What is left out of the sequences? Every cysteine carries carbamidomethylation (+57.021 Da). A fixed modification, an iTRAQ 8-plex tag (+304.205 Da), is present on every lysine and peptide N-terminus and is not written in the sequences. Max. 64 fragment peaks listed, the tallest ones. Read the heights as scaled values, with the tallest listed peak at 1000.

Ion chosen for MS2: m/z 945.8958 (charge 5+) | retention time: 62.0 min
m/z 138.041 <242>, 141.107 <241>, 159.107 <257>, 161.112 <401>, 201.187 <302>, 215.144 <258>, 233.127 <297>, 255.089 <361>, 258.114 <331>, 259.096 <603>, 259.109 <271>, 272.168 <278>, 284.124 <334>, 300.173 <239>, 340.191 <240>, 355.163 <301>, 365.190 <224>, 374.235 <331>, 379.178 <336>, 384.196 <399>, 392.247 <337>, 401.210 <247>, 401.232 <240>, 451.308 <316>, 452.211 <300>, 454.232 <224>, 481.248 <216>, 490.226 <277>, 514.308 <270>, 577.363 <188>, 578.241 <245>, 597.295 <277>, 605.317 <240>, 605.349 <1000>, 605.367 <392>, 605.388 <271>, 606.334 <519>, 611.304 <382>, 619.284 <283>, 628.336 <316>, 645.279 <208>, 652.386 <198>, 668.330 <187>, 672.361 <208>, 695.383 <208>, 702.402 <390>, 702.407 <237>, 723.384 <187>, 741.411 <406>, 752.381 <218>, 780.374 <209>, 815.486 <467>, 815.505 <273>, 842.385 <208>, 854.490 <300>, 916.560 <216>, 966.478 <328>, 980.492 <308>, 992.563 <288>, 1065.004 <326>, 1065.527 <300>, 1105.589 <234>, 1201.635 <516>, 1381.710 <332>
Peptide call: SVNPLEQEAAISSLCTLM(ox)SIVPADAYTEFEKHLLNLP, 0.55; alternatively another sequence or form, 0.45
Observed mass: 4724.443 Da
Fragment annotation: 392.25 (b1), 605.35 (b3), 702.41 (b4), 815.49 (b5), 1201.64 (b8), 577.36 (a3)

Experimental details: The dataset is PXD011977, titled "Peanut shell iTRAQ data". The analysed material came from Arachis hypogaea. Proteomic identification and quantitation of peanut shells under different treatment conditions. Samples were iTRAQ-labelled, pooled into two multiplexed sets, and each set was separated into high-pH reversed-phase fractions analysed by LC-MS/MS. Protease for the digest: trypsin. These spectra were measured on TripleTOF 5600.